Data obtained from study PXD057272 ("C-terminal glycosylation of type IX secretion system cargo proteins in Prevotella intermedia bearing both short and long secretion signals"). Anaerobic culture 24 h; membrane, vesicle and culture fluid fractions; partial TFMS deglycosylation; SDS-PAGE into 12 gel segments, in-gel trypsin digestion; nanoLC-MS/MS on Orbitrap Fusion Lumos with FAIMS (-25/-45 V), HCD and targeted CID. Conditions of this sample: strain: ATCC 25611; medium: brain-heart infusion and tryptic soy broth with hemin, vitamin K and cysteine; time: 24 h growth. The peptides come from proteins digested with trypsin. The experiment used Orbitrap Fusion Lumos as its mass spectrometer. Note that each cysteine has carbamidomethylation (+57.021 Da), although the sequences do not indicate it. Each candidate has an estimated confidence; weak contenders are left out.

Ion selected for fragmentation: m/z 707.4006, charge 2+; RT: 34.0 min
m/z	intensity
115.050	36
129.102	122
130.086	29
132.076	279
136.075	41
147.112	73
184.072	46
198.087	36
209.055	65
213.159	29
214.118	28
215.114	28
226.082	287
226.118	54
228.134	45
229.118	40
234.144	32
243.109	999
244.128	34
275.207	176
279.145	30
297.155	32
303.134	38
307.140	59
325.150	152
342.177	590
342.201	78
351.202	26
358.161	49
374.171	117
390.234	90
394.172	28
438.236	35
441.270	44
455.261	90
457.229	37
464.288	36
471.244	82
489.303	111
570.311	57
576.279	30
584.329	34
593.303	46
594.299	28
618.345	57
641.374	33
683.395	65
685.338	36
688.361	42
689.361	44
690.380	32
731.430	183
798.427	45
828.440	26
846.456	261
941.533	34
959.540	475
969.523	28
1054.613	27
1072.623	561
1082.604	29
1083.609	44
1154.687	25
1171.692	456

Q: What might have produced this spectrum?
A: NQVILDIEVDKK
Estimated confidence: 0.99

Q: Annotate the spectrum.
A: 243.109 -> b2, 342.177 -> b3, 1072.623 -> y9, 959.540 -> y8, 1171.692 -> y10, 226.082 -> b2-NH3, 846.456 -> y7, 731.430 -> y6, 275.207 -> y2, 325.150 -> b3-NH3, 129.102 -> y1-H2O, 489.303 -> y4, 390.234 -> y3, 455.261 -> b4, 471.244 -> int(LDIE), 342.201 -> int(ILD), 147.112 -> y1, 618.345 -> y5, 358.161 -> int(DIE), 228.134 -> int(QV), 441.270 -> int(VILD), 229.118 -> int(LD), 457.229 -> int(DIEV), 438.236 -> b4-NH3, 941.533 -> y8-H2O, 244.128 -> int(DK), 641.374 -> y11-H2O^2+, 130.086 -> y1-NH3, 213.159 -> int(VI), 215.114 -> a2, 1054.613 -> y9-H2O, 828.440 -> y7-H2O

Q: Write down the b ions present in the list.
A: b2, b3 and b4.

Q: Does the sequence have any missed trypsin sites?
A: After K11; 1 in total.

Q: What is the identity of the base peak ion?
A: The signal at m/z 243.109 corresponds to b2, namely the first 2 residues (NQ), charge 1+.

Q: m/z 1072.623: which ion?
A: At m/z 1072.623: y9, corresponding to the last 9 residues (ILDIEVDKK), charge 1+.